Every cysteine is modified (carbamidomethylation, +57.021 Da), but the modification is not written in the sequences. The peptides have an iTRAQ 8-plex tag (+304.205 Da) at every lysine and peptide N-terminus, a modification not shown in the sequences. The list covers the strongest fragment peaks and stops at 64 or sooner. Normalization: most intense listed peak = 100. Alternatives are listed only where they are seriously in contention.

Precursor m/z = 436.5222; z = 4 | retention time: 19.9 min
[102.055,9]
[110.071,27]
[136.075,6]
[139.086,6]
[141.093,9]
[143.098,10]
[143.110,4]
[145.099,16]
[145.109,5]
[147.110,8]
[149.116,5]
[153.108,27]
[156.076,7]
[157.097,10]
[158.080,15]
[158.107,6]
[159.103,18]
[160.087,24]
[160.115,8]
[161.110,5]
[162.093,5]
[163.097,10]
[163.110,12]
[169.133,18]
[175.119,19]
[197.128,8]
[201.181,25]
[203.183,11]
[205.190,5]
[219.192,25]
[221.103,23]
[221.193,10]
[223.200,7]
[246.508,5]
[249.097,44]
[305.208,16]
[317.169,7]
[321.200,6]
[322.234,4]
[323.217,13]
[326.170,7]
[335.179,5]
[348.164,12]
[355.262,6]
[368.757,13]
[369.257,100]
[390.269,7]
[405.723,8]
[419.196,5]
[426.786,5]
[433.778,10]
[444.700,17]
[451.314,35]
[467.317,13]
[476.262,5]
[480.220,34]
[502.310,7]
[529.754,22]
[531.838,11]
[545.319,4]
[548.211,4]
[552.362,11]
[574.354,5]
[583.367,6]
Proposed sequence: KPVEETK
Estimated confidence: 95%
Elemental formula: C57[13C]21H135N18[15N]3O22
Monoisotopic mass: 1742.0706 Da
Explained intensity: 25%
Bonds covered: 5 of 6
Neutral mass: 1742.060 Da
Order taken from the database: P2-V3
Fragment annotation:
mz,ion
451.314,y1
552.362,y2
405.723,y4 2+
369.257,b1 2+
467.317,b3 2+
531.838,b4 2+
326.170,internal-PVE
102.055,imm. E
305.208,whole tag

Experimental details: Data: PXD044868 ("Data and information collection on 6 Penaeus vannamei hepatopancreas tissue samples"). This sample is of Penaeus vannamei origin. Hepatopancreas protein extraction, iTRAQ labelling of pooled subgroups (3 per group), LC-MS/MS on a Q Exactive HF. Conditions of this sample: material: hepatopancreas; treatment: white spot syndrome virus infection; time: 12 h post infection. The peptides come from proteins digested with trypsin. Measurements were performed with Q Exactive HF as the instrument.